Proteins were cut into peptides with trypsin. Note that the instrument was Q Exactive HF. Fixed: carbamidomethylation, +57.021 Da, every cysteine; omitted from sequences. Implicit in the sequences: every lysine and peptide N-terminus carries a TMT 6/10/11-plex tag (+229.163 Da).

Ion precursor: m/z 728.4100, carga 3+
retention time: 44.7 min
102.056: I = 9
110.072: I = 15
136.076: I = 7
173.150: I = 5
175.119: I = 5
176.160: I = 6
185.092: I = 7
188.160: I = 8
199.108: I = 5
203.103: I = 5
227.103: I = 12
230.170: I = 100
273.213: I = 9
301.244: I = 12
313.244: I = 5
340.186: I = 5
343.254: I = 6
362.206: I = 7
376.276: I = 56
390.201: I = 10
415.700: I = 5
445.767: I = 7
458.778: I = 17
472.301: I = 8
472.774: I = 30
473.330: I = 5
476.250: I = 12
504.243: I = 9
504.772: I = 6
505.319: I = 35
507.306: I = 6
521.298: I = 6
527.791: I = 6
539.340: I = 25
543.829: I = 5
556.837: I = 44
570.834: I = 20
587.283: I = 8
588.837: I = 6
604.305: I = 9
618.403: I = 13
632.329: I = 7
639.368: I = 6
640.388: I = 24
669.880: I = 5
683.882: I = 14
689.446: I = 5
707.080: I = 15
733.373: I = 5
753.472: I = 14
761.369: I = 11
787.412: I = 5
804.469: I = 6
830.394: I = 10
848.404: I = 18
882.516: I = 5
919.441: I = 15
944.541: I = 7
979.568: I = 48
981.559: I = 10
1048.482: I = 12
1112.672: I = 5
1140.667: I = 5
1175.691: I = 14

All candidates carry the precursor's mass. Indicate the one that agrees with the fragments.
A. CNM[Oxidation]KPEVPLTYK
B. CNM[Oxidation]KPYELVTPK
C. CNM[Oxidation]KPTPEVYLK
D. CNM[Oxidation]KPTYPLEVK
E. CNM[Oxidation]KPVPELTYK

Answer: E
Looking at matched b and y ions, we get 8 for A, 6 for B, 5 for C, 5 for D and 10 for E.

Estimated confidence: 0.99
Explained peaks:
102.06	Imm-E
136.08	Imm-Y
230.17	whole tag
340.19	int. PEL
362.21	a1
376.28	y1
390.20	b1
476.25	a2
504.24	b2
504.77	b4 2+
539.34	y2
587.28	b3-CH4SO
640.39	y3
707.08	precursor-CH4SO 3+
753.47	y4
882.52	y5
944.54	b4-CH4SO
979.57	y6
1140.67	b6-CH4SO
1175.69	y8